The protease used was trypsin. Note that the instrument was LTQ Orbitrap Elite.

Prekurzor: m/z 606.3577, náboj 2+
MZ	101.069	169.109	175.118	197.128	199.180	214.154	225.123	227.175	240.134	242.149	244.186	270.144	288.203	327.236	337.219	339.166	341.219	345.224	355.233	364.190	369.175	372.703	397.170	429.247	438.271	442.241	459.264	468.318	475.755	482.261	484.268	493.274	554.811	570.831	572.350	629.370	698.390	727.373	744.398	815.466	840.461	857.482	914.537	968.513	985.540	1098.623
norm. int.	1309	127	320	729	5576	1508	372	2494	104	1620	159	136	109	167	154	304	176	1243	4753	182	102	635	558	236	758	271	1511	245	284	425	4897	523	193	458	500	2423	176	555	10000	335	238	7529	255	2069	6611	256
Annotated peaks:
m/z 175.118: y1
m/z 199.180: a2
m/z 214.154: int(IQ-CO)
m/z 227.175: b2
m/z 242.149: int(IQ)
m/z 288.203: y2
m/z 327.236: a3
m/z 337.219: b3-H2O
m/z 345.224: y3
m/z 355.233: b3
m/z 364.190: y7-NH3++
m/z 372.703: y7++
m/z 429.247: y8++
m/z 442.241: y4-NH3
m/z 459.264: y4
m/z 468.318: b4
m/z 493.274: y9++
m/z 572.350: y5
m/z 629.370: y6
m/z 727.373: y7-NH3
m/z 744.398: y7
m/z 840.461: y8-NH3
m/z 857.482: y8
m/z 968.513: y9-NH3
m/z 985.540: y9
m/z 1098.623: y10
Interpretation: LIQIN(deam)GINGLR
Match probability: 0.99
PTMs: deamidation on N5
Theoretical neutral mass: 1210.7034 Da
Matched intensity: 81%
Bond coverage: 10 of 10
Order taken from the database: none